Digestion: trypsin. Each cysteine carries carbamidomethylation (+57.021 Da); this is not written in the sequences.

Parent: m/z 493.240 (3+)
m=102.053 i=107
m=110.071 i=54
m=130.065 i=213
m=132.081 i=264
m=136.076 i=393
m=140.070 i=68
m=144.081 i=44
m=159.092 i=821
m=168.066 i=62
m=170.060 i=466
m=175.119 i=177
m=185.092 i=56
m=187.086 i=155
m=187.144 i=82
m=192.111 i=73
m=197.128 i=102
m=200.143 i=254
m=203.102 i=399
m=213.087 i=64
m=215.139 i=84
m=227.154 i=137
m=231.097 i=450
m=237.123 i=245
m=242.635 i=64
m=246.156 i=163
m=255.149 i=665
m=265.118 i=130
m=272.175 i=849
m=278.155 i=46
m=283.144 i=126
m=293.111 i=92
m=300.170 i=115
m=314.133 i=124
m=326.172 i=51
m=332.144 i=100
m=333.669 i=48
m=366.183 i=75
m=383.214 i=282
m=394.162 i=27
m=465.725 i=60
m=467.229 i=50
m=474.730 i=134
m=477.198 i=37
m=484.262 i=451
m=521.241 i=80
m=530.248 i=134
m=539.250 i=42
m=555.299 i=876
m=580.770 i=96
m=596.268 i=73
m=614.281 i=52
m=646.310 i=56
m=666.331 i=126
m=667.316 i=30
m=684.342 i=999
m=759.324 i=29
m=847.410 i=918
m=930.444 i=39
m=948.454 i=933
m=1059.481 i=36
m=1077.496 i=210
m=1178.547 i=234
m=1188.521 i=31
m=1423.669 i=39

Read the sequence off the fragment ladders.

The precursor, m/z 493.240 with charge state 3+, has neutral mass 1476.698 Da.

From a start of water plus a proton (19.018), the y ions read from the C-terminal end:
y1 175.119: +156.101 = R
y2 246.156: +71.037 = A
y3 383.214: +137.058 = H
y4 484.262: +101.048 = T
y5 555.299: +71.037 = A
y6 684.342: +129.043 = E
y7 847.410: +163.068 = Y
y8 948.454: +101.044 = T
y9 1077.496: +129.042 = E
y10 1178.547: +101.051 = T
Delta mass, final y ion to intact peptide (MH+): 299.16 = tentatively L/I + W, order unknown

Sequence with mass gaps: <gap 299.16>TETYEATHAR.

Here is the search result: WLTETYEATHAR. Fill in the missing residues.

299.16 = WL (calculated 299.163)
Calculated mass 1476.700 Da; observed 1476.698 Da.

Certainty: 0.99
Ion assignments: y1 (175.12) | y2 (246.16) | y3 (383.21) | y3++ (192.11) | y4 (484.26) | y4++ (242.64) | y5 (555.30) | y5++ (278.16) | y6 (684.34) | y7 (847.41) | y8 (948.45) | y8++ (474.73) | y9 (1077.50) | y9++ (539.25) | y10 (1178.55) | b2 (300.17) | y6-H2O (666.33) | y6-NH3 (667.32) | y6-H2O++ (333.67) | y8-H2O (930.44) | y8-H2O++ (465.73) | y9-H2O (1059.48) | y9-H2O++ (530.25) | y10-H2O++ (580.77) | a2 (272.18) | internal LT-CO (187.14) | internal LT-H2O (197.13) | internal TE-CO (203.10) | internal TE-H2O (213.09) | internal LT (215.14) | internal TE (231.10) | internal TY-CO (237.12) | internal TY (265.12) | internal YE (293.11) | internal TET-H2O (314.13) | internal TET (332.14) | internal ETY (394.16) | immonium H (110.07) | immonium Y (136.08) | immonium W (159.09)